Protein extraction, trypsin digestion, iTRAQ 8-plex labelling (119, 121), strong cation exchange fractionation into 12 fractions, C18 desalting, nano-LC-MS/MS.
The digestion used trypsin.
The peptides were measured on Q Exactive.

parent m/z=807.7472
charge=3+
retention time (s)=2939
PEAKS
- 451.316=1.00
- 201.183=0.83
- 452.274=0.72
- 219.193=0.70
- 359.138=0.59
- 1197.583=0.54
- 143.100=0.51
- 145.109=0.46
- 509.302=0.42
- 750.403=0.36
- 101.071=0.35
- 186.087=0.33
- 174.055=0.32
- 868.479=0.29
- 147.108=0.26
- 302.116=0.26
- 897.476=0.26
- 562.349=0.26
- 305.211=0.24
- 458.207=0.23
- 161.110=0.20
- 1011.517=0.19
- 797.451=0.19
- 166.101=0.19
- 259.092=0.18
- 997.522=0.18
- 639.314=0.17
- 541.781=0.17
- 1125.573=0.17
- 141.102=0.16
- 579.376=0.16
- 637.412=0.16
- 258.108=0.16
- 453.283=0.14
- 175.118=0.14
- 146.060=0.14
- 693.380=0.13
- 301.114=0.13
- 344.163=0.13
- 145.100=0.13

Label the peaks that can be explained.
- Imm-Q, 101.071
- NA internal, 186.087
- QE internal, 258.108
- NAD internal, 301.114
- intact tag, 305.211
- y(1), 451.316
- b(1), 452.274
- b(2), 509.302
- y(2)-NH3, 562.349
- y(2), 579.376
- b(4), 693.380
- b(5), 750.403
- y(3), 797.451
- y(4), 868.479
- b(6), 897.476
- y(5), 997.522
- b(7), 1011.517
- y(6), 1125.573
- b(9), 1197.583

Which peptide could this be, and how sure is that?
[iTRAQ8plex]-FGPSGFNADVQEAW[Dioxidation]QK[iTRAQ8plex] [probable, 90%]

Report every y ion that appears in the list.
y1, y2, y3, y4, y5 and y6.

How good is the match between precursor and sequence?
The error is -1.0 ppm relative to the theoretical m/z of 807.7480.